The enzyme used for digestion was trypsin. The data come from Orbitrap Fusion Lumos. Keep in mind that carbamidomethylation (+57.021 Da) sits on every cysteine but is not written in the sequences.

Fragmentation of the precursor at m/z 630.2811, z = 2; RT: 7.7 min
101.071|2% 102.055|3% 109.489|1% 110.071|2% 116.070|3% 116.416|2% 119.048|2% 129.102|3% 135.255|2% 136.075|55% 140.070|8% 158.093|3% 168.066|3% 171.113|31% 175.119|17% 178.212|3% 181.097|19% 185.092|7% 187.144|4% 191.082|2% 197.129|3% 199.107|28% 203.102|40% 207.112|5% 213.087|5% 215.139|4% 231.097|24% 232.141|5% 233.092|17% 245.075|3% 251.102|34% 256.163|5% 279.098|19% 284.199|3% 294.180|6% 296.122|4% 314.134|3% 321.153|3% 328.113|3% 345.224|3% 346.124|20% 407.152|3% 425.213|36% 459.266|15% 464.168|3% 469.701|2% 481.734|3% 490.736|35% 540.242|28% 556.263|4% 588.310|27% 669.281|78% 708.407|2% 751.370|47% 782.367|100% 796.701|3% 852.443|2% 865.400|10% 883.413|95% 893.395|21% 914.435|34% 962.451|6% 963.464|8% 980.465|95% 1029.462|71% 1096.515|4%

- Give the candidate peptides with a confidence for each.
  TEDYYENLGR, probability 99%

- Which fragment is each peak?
  102.055 is Imm-E; 136.075 is Imm-Y; 158.093 is y1-NH3; 175.119 is y1; 203.102 is a2; 213.087 is b2-H2O; 231.097 is b2; 232.141 is y2; 328.113 is b3-H2O; 345.224 is y3; 346.124 is b3; 459.266 is y4; 588.310 is y5; 751.370 is y6; 914.435 is y7; 1029.462 is y8

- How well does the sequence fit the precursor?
  The calculated m/z is 630.2806, so the error is +0.8 ppm.